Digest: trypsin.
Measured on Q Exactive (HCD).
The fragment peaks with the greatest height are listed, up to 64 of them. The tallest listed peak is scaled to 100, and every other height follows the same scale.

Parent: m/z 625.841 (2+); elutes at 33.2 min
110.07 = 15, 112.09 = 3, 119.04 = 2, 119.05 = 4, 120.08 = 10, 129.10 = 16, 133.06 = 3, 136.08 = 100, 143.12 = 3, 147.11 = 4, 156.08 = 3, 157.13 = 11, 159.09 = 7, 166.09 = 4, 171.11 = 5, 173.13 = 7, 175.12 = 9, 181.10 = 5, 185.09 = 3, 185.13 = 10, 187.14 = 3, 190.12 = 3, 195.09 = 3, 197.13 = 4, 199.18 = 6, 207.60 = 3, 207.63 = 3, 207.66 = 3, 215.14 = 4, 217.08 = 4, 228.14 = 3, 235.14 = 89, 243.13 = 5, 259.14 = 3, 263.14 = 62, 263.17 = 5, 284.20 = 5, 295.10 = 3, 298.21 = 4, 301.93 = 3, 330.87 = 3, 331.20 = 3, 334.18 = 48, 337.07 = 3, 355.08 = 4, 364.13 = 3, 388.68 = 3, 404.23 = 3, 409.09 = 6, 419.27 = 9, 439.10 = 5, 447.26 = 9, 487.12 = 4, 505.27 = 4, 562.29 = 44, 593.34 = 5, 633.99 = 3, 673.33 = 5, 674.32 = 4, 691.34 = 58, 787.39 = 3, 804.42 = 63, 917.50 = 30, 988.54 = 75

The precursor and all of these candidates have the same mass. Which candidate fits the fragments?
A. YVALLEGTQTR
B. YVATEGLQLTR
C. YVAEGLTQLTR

Which one? A, YVALLEGTQTR. Matched b and y fragment ions: 11 for A, 5 for B and 5 for C.

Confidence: 0.99
Identified fragments:
  112.09 immonium R-NH3
  136.08 immonium Y
  143.12 VA-CO internal
  157.13 AL-CO internal
  171.11 VA internal
  175.12 y1+
  185.13 AL internal
  215.14 LE-CO internal
  235.14 a2+
  243.13 LE internal
  259.14 y2-NH3+
  263.14 b2+
  284.20 VAL internal
  298.21 ALL internal
  334.18 b3+
  404.23 y3+
  419.27 a4+
  447.26 b4+
  505.27 y4+
  562.29 y5+
  673.33 y6-H2O+
  691.34 y6+
  787.39 y7-NH3+
  804.42 y7+
  917.50 y8+
  988.54 y9+